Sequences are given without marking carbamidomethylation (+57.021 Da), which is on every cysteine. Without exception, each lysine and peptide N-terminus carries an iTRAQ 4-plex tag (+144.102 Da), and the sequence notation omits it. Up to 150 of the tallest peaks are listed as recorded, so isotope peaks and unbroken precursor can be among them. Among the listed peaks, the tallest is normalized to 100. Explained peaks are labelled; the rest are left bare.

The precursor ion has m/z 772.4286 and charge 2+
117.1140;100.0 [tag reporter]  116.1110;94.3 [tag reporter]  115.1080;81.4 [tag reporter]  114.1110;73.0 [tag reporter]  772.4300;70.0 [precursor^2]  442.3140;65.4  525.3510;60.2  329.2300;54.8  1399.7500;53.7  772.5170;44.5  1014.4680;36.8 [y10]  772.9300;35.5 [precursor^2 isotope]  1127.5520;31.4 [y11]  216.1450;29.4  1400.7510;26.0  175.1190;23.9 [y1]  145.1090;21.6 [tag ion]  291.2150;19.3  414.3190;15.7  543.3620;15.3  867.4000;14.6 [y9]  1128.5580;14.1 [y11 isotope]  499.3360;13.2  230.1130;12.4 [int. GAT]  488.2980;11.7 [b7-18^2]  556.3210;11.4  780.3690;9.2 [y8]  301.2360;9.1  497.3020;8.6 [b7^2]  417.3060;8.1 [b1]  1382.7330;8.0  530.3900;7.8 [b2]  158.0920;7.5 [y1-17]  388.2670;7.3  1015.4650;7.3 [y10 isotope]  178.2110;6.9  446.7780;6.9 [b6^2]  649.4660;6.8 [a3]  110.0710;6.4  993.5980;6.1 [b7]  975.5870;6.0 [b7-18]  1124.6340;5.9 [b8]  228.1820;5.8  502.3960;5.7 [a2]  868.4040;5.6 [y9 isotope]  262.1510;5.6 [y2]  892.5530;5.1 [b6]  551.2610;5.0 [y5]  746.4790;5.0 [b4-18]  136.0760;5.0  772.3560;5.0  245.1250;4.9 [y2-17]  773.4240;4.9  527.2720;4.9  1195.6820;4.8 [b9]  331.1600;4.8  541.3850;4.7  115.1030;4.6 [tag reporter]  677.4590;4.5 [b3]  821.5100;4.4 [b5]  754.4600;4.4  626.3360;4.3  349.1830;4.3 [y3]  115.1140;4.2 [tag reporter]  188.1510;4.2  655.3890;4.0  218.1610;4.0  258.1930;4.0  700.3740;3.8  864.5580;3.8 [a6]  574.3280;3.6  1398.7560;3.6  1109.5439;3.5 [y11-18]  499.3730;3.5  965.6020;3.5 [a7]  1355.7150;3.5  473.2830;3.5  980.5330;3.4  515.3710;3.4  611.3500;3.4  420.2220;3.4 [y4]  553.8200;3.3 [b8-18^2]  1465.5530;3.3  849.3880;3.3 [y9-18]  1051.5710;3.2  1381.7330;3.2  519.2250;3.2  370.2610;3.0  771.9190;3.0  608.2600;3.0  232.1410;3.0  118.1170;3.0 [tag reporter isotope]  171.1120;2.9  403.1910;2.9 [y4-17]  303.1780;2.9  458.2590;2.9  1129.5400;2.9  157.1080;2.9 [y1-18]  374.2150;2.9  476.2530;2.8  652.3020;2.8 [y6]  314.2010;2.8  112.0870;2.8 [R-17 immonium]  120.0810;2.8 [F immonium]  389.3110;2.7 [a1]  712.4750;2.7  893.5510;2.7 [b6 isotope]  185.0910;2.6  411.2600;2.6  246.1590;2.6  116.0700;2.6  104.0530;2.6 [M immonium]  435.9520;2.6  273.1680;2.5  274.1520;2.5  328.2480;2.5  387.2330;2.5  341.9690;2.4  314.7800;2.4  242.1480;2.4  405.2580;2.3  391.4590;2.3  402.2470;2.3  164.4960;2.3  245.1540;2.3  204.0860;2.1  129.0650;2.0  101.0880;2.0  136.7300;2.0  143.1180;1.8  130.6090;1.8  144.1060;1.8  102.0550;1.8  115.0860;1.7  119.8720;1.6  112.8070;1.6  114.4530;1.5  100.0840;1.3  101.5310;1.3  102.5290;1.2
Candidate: KLFSGATMASSR
Probability correct: 99%
Modified residues: only the fixed ones
Formula: C61[13C]6H114N18[15N]2O19S
Error: -0.3 ppm
Share of listed intensity explained: 55%
Bonds covered: 11 of 11
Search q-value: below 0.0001
Taxon: Mus musculus

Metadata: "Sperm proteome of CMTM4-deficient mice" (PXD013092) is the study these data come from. Biological source: Mus musculus. Conditions of this sample: material: sperm; itraq mix: Cmtm4 knockout and wild type. Peptides were generated by digestion with trypsin. The mass spectrometer used for acquisition was Q Exactive.